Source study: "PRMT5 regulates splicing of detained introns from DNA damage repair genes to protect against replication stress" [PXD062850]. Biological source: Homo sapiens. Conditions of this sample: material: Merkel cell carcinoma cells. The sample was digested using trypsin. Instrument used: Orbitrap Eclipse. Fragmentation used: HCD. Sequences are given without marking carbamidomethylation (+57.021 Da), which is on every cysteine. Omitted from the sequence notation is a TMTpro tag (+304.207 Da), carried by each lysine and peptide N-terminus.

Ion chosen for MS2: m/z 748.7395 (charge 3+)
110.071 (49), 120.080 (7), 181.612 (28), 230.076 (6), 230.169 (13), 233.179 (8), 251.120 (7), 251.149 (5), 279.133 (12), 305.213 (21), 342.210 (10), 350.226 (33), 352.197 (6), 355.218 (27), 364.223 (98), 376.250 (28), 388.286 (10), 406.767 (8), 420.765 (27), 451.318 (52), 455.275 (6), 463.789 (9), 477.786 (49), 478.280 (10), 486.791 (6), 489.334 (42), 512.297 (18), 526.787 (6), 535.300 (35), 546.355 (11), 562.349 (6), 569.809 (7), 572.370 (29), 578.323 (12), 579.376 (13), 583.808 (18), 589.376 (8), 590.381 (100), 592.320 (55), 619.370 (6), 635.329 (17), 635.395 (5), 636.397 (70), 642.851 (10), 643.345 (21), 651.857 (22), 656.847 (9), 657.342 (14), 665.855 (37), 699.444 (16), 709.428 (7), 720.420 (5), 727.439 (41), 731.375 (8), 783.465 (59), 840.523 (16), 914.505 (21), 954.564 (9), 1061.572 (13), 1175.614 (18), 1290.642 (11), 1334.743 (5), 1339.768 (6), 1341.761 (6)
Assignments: 110.071 (imm H) | 120.080 (imm F) | 230.076 (internal NN[Deamidated]) | 251.149 (internal HL) | 305.213 (whole tag) | 352.197 (internal ITH) | 355.218 (b4-H2O²⁺) | 364.223 (b4²⁺) | 376.250 (b1) | 420.765 (b5²⁺) | 451.318 (y1) | 477.786 (b6²⁺) | 489.334 (b2) | 526.787 (b7-NH3²⁺) | 535.300 (b7²⁺) | 562.349 (y2-NH3) | 572.370 (b3-H2O) | 579.376 (y2) | 583.808 (b8-NH3²⁺) | 590.381 (b3) | 592.320 (b8²⁺) | 619.370 (y3-NH3) | 636.397 (y3) | 656.847 (b9-H2O²⁺) | 657.342 (b9-NH3²⁺) | 665.855 (b9²⁺) | 699.444 (a4) | 709.428 (b4-H2O) | 727.439 (b4) | 731.375 (b10²⁺) | 783.465 (y4) | 840.523 (b5) | 914.505 (y5) | 954.564 (b6) | 1061.572 (y6) | 1175.614 (y7) | 1290.642 (y8)
Best candidate: AITHLNN[Deamidated]NFMFGQK - 0.98
Chemical formula: C89[13C]14H160N22[15N]4O27S | Theoretical neutral mass: 2243.2018 Da | Matched intensity: 77% | Cleavages seen: 13 of 13 | Source protein: Heterogeneous nuclear ribonucleoprotein L (HNRNPL, P14866) | Organism: Homo sapiens | Stretches of unproven order: none